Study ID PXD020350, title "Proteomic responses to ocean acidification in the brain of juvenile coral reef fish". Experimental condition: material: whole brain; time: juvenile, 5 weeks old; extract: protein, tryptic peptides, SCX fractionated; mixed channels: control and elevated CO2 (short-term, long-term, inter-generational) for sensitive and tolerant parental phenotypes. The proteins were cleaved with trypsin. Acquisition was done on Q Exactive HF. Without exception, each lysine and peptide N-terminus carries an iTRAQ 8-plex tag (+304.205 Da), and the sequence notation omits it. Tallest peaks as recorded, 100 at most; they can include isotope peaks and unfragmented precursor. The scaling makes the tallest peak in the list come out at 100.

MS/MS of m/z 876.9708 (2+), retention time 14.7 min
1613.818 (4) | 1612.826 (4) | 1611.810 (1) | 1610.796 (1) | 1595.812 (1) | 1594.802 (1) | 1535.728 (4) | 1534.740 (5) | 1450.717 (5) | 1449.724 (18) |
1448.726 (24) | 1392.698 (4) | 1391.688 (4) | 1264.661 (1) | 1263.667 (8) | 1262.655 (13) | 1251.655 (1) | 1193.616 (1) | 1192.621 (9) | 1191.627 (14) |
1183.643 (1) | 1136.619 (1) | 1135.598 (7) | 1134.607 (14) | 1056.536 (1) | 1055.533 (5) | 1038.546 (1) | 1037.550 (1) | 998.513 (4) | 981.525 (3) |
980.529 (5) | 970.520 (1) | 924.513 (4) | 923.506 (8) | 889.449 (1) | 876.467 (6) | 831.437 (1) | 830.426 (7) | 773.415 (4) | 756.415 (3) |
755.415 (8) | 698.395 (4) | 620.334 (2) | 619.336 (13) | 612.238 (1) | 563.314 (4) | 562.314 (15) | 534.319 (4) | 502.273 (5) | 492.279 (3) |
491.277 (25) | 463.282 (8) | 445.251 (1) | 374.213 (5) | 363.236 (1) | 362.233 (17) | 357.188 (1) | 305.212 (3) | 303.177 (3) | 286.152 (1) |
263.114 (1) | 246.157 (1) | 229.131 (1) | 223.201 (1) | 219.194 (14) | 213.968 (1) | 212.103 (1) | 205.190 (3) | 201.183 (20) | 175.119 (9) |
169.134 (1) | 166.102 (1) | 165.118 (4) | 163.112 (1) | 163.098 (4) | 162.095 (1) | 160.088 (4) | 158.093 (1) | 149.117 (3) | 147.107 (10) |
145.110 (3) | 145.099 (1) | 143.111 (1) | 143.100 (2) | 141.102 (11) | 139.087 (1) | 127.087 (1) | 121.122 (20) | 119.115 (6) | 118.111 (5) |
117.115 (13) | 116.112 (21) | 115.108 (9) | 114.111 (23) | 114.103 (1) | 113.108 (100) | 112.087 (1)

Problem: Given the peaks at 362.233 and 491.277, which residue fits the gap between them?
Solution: Difference 129.044, in line with glutamate (E) (residue mass 129.043).

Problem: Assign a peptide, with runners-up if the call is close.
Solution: GEAGPGGPAGPVGAAGAR (confidence 99%)

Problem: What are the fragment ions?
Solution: 113.108: tag reporter; 491.277: b_2; 114.111: tag reporter; 116.112: tag reporter; 121.122: tag reporter; 362.233: b_1; 562.314: b_3; 1134.607: y_14; 1191.627: y_15; 1262.655: y_16; 619.336: b_4; 117.115: tag reporter; 1192.621: y_15 13C; 115.108: tag reporter; 175.119: y_1; 923.506: y_11; 463.282: a_2; 755.415: y_9; 1263.667: y_16 13C; 830.426: b_7; 119.115: tag reporter; 980.529: y_12; 1055.533: b_10; 118.111: tag reporter; 374.213: y_4; 502.273: y_6; 534.319: a_3; 698.395: y_8; 924.513: y_11 13C; 773.415: b_6; 563.314: b_3 13C; 1392.698: y_17 13C; 1391.688: y_17; 998.513: b_9; 303.177: y_3; 981.525: y_12 13C; 305.212: cleaved tag; 492.279: b_2 13C; 756.415: y_9 13C; 620.334: b_4 13C; 1037.550: y_13; 158.093: y_1-NH3; 831.437: b_7 13C; 363.236: b_1 13C; 286.152: y_3-NH3; 445.251: y_5; 1056.536: b_10 13C; 212.103: internal-GPG; 114.103: tag reporter; 1251.655: b_12; 112.087: imm. R-NH3; 1264.661: y_16 13C2; 229.131: y_2-NH3; 1193.616: y_15 13C2; 357.188: y_4-NH3; 1038.546: y_13 13C; 970.520: a_9; 246.157: y_2